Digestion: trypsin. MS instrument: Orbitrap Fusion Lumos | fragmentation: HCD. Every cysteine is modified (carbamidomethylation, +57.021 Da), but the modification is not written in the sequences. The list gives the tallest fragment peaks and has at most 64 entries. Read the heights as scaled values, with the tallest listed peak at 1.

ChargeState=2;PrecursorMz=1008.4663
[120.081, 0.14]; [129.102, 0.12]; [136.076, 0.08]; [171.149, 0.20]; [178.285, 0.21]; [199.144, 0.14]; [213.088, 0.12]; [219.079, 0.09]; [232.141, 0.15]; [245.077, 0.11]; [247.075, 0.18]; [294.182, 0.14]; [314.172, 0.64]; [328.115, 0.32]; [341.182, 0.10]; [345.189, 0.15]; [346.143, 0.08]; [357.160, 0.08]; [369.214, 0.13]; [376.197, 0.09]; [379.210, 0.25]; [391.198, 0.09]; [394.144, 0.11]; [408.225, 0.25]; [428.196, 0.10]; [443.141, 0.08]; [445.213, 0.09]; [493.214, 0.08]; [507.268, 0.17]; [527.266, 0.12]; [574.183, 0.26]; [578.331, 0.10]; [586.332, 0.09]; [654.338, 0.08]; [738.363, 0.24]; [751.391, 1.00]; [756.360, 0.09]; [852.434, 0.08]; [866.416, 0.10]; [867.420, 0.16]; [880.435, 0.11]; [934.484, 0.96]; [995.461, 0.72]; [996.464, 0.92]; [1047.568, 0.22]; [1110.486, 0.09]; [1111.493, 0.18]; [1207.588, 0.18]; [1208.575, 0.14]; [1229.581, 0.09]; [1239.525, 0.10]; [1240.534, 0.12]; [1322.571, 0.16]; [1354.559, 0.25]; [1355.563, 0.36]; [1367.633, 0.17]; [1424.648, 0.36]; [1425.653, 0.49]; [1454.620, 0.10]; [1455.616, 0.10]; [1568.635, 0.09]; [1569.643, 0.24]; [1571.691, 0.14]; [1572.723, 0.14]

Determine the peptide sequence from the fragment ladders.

Since the precursor at m/z 1008.4663 has charge 2+, its neutral mass is 2014.918 Da.

The y series goes from the C-terminus, and its starting value is water plus a proton (19.018):
y2 294.182: +275.164 = maybe F + K; order not shown
y3 408.225: +114.043 = N
y5 578.331: +170.106 = maybe A + V, or G + L/I; order not shown
y6 738.363: +160.032 = C(+57.02)
y8 934.484: +196.121 = maybe P + V; order not shown
y9 1047.568: +113.084 = L/I
y10 1207.588: +160.020 = C(+57.02)
y11 1367.633: +160.045 = C(+57.02)
y12 1424.648: +57.015 = G
From the last y ion to the intact peptide (MH+): 591.28 = an unread stretch

b series read N-terminus first; origin at a proton (1.007):
b2 199.144: +198.137 = a gap consistent with V + V
b3 314.172: +115.028 = D
b4 445.213: +131.041 = M

From b 445.213, y 1424.648 and the neutral mass: 147.07 = F

These singly charged ions give only part of the sequence: [gap 198.137]DMFGCCL[gap 196.121]C[gap 170.106]N[gap 275.164]. L is written for L/I.

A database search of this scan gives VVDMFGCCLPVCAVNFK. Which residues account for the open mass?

Gap 198.137 -> VV (198.137)
Gap 196.121 -> PV (196.121)
Gap 170.106 -> AV (170.106)
Gap 275.164 -> FK (275.163)
Calculated mass 2014.914 Da; observed 2014.918 Da.

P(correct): 0.99
Peak annotations: 120.08 F immonium; 129.10 y1-H2O; 171.15 a2; 199.14 b2; 294.18 y2; 314.17 b3; 346.14 internal-VDM; 357.16 internal-PVC; 391.20 y3-NH3; 394.14 internal-DMF; 408.23 y3; 428.20 internal-PVCA; 445.21 b4; 493.21 internal-VDMF; 527.27 internal-PVCAV; 578.33 y5; 738.36 y6; 934.48 y8; 1047.57 y9; 1207.59 y10; 1367.63 y11; 1424.65 y12; 1425.65 y12 13C